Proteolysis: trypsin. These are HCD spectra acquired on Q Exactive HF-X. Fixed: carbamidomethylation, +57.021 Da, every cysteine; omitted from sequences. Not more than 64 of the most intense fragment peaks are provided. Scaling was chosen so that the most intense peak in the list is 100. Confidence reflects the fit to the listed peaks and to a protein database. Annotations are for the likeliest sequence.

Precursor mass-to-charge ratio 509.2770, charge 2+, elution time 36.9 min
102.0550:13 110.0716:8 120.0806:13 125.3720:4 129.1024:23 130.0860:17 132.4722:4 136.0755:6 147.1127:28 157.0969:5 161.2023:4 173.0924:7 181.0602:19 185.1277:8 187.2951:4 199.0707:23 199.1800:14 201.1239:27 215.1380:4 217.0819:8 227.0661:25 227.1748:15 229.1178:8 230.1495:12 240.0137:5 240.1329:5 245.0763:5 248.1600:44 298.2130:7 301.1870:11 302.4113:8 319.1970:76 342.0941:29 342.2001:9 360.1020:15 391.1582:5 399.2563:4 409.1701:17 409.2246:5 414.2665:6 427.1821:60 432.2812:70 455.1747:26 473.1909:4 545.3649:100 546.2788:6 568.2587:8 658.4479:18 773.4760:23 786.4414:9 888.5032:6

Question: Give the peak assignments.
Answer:
ion	m/z
y1 +K	147.1127
y2 +T	248.1600
y3 +A	319.1970
y4 +I	432.2812
y5 +I	545.3649
y6 +I	658.4479
y7 +D	773.4760
y8 +D	888.5032
b2 +ED	245.0763
b3 +D	360.1020
b4 +I	473.1909
y1-H2O	129.1024
y1-NH3	130.0860
y2-H2O	230.1495
y3-H2O	301.1870
y4-H2O	414.2665
b2-H2O	227.0661
b3-H2O	342.0941
b4-H2O	455.1747
b5-H2O	568.2587
a1	102.0550
a2	217.0819
AT internal	173.0924
IA internal	185.1277
II-CO internal	199.1800
DI-CO internal	201.1239
II internal	227.1748
DI internal	229.1178
IIA internal	298.2130
DII internal	342.2001
IIAT internal	399.2563

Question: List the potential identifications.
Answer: EDDIIIATK
Posterior probability: 99%